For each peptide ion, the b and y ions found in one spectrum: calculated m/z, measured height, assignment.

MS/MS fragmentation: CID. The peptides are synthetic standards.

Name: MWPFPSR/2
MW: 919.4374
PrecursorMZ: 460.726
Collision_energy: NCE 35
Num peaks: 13
175.1190 2 y(1)
262.1510 1 y(2)
302.1661 7 y(5)²⁺
318.1271 65 b(2)
359.2037 1 y(3)
395.2057 1 y(6)²⁺
415.1798 1 b(3)
506.2722 1 y(4)
562.2482 1 b(4)
603.3250 100 y(5)
659.3010 2 b(5)
746.3331 1 b(6)
789.4042 1 y(6)

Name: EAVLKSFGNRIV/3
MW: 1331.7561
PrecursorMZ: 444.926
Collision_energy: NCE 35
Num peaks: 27
194.1394 1 y(3)²⁺
201.0870 3 b(2)
231.1703 7 y(2)
251.1608 1 y(4)²⁺
271.1708 1 b(5)²⁺
279.6715 8 y(5)²⁺
300.1554 3 b(3)
353.2057 87 y(6)²⁺
387.2714 11 y(3)
388.2211 4 b(7)²⁺
396.7218 8 y(7)²⁺
413.2395 9 b(4)
416.7318 39 b(8)²⁺
460.7693 37 y(8)²⁺
501.3144 12 y(4)
517.3113 29 y(9)²⁺
541.3344 1 b(5)
551.8038 2 b(10)²⁺
558.3358 56 y(5)
566.8455 13 y(10)²⁺
602.3641 3 y(11)²⁺
608.3458 9 b(11)²⁺
628.3665 2 b(6)
705.4042 100 y(6)
775.4349 3 b(7)
792.4363 1 y(7)
832.4564 1 b(8)

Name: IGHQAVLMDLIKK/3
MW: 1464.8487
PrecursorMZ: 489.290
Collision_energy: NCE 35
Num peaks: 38
138.1075 1 y(2)²⁺
147.1128 8 y(1)
171.1128 3 b(2)
251.1916 6 y(4)²⁺
254.1373 2 b(5)²⁺
275.2078 6 y(2)
303.6715 8 b(6)²⁺
308.1717 14 b(3)
308.7050 14 y(5)²⁺
360.2136 13 b(7)²⁺
374.2253 30 y(6)²⁺
388.2918 18 y(3)
425.7338 9 b(8)²⁺
430.7673 38 y(7)²⁺
436.2303 12 b(4)
480.3015 64 y(8)²⁺
483.2473 36 b(9)²⁺
501.3759 17 y(4)
507.2674 12 b(5)
515.8201 11 y(9)²⁺
539.7893 7 b(10)²⁺
579.8494 27 y(10)²⁺
596.3314 5 b(11)²⁺
606.3358 55 b(6)
616.4028 67 y(5)
648.3788 61 y(11)²⁺
660.3788 7 b(12)²⁺
676.8896 100 y(12)²⁺
719.4199 33 b(7)
747.4433 55 y(6)
850.4604 7 b(8)
860.5274 27 y(7)
959.5958 2 y(8)
965.4873 6 b(9)
1030.6329 1 y(9)
1078.5714 4 b(10)
1158.6915 1 y(10)
1191.6554 7 b(11)

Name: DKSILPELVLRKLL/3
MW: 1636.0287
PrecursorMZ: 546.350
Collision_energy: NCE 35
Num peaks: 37
166.0842 1 b(3)²⁺
244.1292 8 b(2)
245.1860 4 y(2)
265.1947 1 y(4)²⁺
279.1683 1 b(5)²⁺
321.7367 1 y(5)²⁺
327.6947 1 b(6)²⁺
331.1612 4 b(3)
371.2709 3 y(6)²⁺
373.2809 2 y(3)
427.8129 14 y(7)²⁺
444.2453 2 b(4)
448.7580 2 b(8)²⁺
492.3342 1 y(8)²⁺
498.2922 1 b(9)²⁺
529.3820 5 y(4)
540.8606 35 y(9)²⁺
554.8342 1 b(10)²⁺
557.3293 3 b(5)
597.4026 14 y(10)²⁺
632.8848 2 b(11)²⁺
642.4661 10 y(5)
653.9447 21 y(11)²⁺
654.3821 18 b(6)
696.9323 4 b(12)²⁺
697.4607 100 y(12)²⁺
741.5345 6 y(6)
753.4743 4 b(13)²⁺
761.5082 1 y(13)²⁺
783.4247 7 b(7)
854.6186 4 y(7)
896.5088 3 b(8)
983.6612 1 y(8)
995.5771 1 b(9)
1080.7140 4 y(9)
1108.6613 1 b(10)
1193.7980 1 y(10)

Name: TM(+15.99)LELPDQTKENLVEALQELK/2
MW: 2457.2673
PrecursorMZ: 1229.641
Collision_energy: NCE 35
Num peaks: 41
362.1744 2 b(3)
389.2395 3 y(3)
491.2170 11 b(4)
517.2980 12 y(4)
587.2946 4 b(10)²⁺
604.3011 14 b(5)
630.3821 14 y(5)
643.3535 1 y(11)²⁺
651.8159 1 b(11)²⁺
701.3538 29 b(6)
701.4192 29 y(6)
707.4010 1 y(12)²⁺
708.8374 1 b(12)²⁺
814.9136 5 b(14)²⁺
816.3808 4 b(7)
821.9542 5 y(14)²⁺
830.4618 35 y(7)
879.4349 6 b(15)²⁺
879.4677 6 y(15)²⁺
929.5302 45 y(8)
944.4393 5 b(8)
971.4955 2 b(17)²⁺
1042.6143 12 y(9)
1045.4871 7 b(9)
1156.5881 31 b(20)²⁺
1156.6572 31 y(10)
1173.5820 5 b(10)
1285.6998 28 y(11)
1302.6246 6 b(11)
1413.7948 19 y(12)
1416.6675 6 b(12)
1514.8424 20 y(13)
1529.7516 10 b(13)
1628.8199 15 b(14)
1642.9010 25 y(14)
1757.8625 15 b(15)
1757.9280 15 y(15)
1828.8997 6 b(16)
1854.9807 100 y(16)
1941.9838 8 b(17)
1968.0648 8 y(17)

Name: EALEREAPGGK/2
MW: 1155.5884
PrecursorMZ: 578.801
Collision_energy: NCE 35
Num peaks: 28
201.0870 3 b(2)
204.1343 8 y(2)
215.1264 1 y(5)²⁺
261.1557 10 y(3)
279.6477 1 y(6)²⁺
300.1610 1 b(5)²⁺
314.1711 1 b(3)
358.2085 94 y(4)
364.6823 1 b(6)²⁺
422.2196 4 y(8)²⁺
429.2456 24 y(5)
443.2137 2 b(4)
448.7273 1 b(8)²⁺
477.2380 1 b(9)²⁺
478.7616 24 y(9)²⁺
505.7487 4 b(10)²⁺
514.2802 54 y(10)²⁺
558.2882 7 y(6)
599.3148 7 b(5)
714.3893 19 y(7)
728.3574 28 b(6)
799.3945 100 b(7)
843.4319 13 y(8)
896.4472 4 b(8)
953.4687 12 b(9)
956.5160 10 y(9)
1010.4902 25 b(10)
1027.5531 1 y(10)

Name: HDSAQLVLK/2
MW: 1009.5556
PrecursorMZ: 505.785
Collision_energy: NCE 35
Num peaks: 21
147.1128 5 y(1)
253.0931 47 b(2)
260.1969 25 y(2)
270.1141 1 b(5)²⁺
326.6561 10 b(6)²⁺
336.2262 1 y(6)²⁺
340.1252 4 b(3)
359.2653 8 y(3)
376.1903 7 b(7)²⁺
411.1623 5 b(4)
432.7323 2 b(8)²⁺
437.2556 2 y(8)²⁺
472.3493 7 y(4)
539.2208 14 b(5)
600.4079 3 y(5)
652.3049 33 b(6)
671.4450 14 y(6)
751.3734 69 b(7)
758.4771 100 y(7)
864.4574 42 b(8)
873.5040 84 y(8)